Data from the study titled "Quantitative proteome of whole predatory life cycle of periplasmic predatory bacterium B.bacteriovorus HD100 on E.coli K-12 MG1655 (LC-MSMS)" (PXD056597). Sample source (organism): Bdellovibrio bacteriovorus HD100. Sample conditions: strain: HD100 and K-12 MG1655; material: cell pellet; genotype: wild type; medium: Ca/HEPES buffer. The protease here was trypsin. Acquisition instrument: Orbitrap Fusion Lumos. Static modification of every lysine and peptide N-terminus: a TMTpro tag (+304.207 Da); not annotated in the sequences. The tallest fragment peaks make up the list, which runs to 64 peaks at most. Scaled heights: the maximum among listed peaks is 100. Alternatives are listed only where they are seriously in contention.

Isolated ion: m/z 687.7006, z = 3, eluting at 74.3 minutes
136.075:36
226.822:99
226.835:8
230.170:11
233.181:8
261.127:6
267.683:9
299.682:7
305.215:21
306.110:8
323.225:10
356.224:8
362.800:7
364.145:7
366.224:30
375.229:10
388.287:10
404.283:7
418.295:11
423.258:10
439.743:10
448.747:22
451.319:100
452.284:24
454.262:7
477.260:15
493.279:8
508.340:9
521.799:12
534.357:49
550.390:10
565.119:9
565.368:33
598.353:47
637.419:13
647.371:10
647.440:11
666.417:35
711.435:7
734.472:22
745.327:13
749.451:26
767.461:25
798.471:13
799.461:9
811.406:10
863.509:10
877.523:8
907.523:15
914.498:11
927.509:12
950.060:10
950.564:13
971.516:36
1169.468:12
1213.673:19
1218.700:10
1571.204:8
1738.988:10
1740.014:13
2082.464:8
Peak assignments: 136.075 immonium Y, 267.683 y2-CH4SO²⁺, 299.682 y2²⁺, 305.215 intact tag, 306.110 int. TM[Oxidation]G, 356.224 y3²⁺, 451.319 y1, 452.284 b1, 534.357 y2-CH4SO, 565.368 b2, 598.353 y2, 647.440 y3-CH4SO, 666.417 b3, 711.435 y3, 734.472 y4-CH4SO, 749.451 b4-H2O, 767.461 b4, 798.471 y4, 863.509 y5-CH4SO, 907.523 b6-CH4SO, 914.498 b5, 927.509 y5, 971.516 b6
Suggested sequence: FLTTM[Oxidation]GYESLM[Oxidation]K
Estimated confidence: 99%
Precursor mass error: -1.0 ppm; Matched intensity: 53%; Backbone bonds with an ion: 11 of 11; Source protein: Porin (Bd0425, Q6MQN6); Protein positions: 121-132; Organism: Bdellovibrio bacteriovorus